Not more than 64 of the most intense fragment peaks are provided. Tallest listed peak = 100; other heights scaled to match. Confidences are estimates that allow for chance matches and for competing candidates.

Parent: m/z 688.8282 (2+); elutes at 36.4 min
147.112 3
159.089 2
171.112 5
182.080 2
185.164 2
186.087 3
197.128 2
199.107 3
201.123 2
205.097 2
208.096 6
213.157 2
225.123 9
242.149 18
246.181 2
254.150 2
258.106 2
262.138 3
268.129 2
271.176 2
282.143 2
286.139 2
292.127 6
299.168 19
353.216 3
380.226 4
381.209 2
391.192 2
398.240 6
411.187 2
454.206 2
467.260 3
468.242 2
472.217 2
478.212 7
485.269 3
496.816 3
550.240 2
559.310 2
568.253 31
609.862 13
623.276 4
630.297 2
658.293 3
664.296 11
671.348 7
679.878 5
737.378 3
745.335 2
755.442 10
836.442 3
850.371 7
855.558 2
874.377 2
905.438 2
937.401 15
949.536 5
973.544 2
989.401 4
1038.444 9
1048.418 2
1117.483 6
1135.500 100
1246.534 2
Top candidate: LQPTSWWSEDK (confidence 99%)
Calculated mass: 1375.6408 Da
Error: +0.7 ppm
Bonds covered: 8 of 10
Labelled peaks:
y1 147.112
W immonium 159.089
int PT-28 171.112
int PT 199.107
b2-17 225.123
b2 242.149
y2 262.138
int PTS-18 268.129
int PTS 286.139
int PTSW 472.217
y4 478.212
y9(2+) 568.253
y10-18(2+) 623.276
int PTSWW 658.293
y5 664.296
y6 850.371
y7 937.401
y8 1038.444
y9-18 1117.483
y9 1135.500
y10-17 1246.534

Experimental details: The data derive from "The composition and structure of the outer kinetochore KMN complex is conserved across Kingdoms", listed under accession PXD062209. Species sampled: Arabidopsis thaliana. Arabidopsis cell cultures expressing GSrhino-tagged baits; GSrhino affinity pull-down, on-bead tryptic digestion; LC-MS/MS on Q Exactive; NSAF-based filtering against a control AP-MS dataset. Experimental condition: material: cell suspension culture; extract: GSrhino affinity purification, on-bead digest. Digest: trypsin. These spectra were measured on Q Exactive.